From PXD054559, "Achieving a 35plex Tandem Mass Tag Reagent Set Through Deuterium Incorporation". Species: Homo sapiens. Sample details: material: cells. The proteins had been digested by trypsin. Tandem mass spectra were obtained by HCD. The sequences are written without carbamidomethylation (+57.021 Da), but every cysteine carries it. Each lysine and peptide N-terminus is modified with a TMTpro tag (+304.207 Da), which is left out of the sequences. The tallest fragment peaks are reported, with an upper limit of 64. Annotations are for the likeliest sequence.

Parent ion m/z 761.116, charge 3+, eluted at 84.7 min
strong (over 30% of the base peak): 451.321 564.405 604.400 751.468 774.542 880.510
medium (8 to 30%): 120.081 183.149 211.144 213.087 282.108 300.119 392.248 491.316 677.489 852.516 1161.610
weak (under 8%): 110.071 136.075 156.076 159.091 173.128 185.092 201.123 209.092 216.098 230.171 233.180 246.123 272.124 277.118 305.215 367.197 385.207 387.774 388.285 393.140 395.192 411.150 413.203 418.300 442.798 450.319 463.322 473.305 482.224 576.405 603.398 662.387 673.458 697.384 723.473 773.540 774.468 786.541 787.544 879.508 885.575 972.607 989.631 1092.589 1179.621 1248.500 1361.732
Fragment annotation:
mz,ion
451.32,y1 +K
564.41,y2 +I
677.49,y3 +I
774.54,y4 +P
387.77,y4++
989.63,y6 +SQ
392.25,b1 +S
491.32,b2 +V
604.40,b3 +I
751.47,b4 +F
880.51,b5 +E
1092.59,b7 +PD
1179.62,b8 +S
885.58,y5-NH3
972.61,y6-NH3
473.31,b2-H2O
1161.61,b8-H2O
1361.73,b10-H2O
463.32,a2
576.41,a3
723.47,a4
852.52,a5
173.13,SI-CO internal
183.15,PI-CO internal
185.09,PD-CO internal
201.12,SI internal
211.14,PI internal
213.09,PD internal
216.10,SQ internal
277.12,FE internal
282.11,PDS-H2O internal
300.12,PDS internal
413.20,PDSI internal
120.08,Imm-F
305.22,tag ion
Peptide candidates: {"SVIFEPDSISQPIIK": 0.99}
Modifications: only the fixed ones | Elemental formula: C93[13C]14H175N19[15N]4O30 | Explained intensity: 87% | Bond coverage: 12 of 14 | Taxon: Homo sapiens | Stretches of unproven order: P6-D7, S10-Q11